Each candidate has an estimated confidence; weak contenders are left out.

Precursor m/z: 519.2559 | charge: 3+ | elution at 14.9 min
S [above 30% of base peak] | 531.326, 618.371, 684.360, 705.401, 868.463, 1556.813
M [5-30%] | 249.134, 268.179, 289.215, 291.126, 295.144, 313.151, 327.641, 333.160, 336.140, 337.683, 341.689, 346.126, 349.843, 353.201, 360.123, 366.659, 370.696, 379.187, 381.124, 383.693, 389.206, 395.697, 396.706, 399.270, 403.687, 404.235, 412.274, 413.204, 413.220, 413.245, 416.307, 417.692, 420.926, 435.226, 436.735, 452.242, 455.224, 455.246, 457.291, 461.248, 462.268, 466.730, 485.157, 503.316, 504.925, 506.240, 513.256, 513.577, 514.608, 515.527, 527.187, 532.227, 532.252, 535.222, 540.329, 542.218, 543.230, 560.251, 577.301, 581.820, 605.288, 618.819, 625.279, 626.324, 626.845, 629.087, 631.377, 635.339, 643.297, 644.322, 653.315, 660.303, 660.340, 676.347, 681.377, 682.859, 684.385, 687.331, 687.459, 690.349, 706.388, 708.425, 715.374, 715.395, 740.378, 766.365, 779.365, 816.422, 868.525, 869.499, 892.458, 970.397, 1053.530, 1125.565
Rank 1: [+57.0215]-MDKAGQYSSDLRK
Est. probability: 0.85
Also possible: something else, 0.15
Modifications: carbamidomethylation on the N-terminus | Monoisotopic mass: 1554.7460 Da | Error: -0.1 ppm | Share of listed intensity explained: 29% | Bond coverage: 9 of 12 | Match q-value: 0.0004 | Neutral mass: 1554.746 Da | Residues whose order the peaks leave open: K3-A4, L11-K13
Peak annotations: b6-NH3(2+) = 336.140; y6(2+) = 353.201; y3-NH3 = 399.270; y3 = 416.307; precursor-H2O(3+) = 513.256; precursor-NH3(3+) = 513.577; y4 = 531.326; b5-NH3 = 543.230; b5 = 560.251; y5 = 618.371; y11(2+) = 626.845; y12(2+) = 684.360; y6 = 705.401; y7 = 868.463; y9 = 1053.530

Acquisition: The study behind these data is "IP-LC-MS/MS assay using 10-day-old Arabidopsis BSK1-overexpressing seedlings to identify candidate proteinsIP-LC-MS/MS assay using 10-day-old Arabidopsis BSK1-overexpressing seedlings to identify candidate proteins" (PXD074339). Sample species: Arabidopsis thaliana. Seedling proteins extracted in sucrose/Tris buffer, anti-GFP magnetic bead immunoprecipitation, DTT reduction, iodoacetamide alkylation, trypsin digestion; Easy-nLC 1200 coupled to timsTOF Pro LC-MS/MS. Experimental condition: material: seedlings; time: 10 days; extract: anti-GFP immunoprecipitation. Digestion enzyme: trypsin. Note that the data were acquired on timsTOF Pro with CID fragmentation.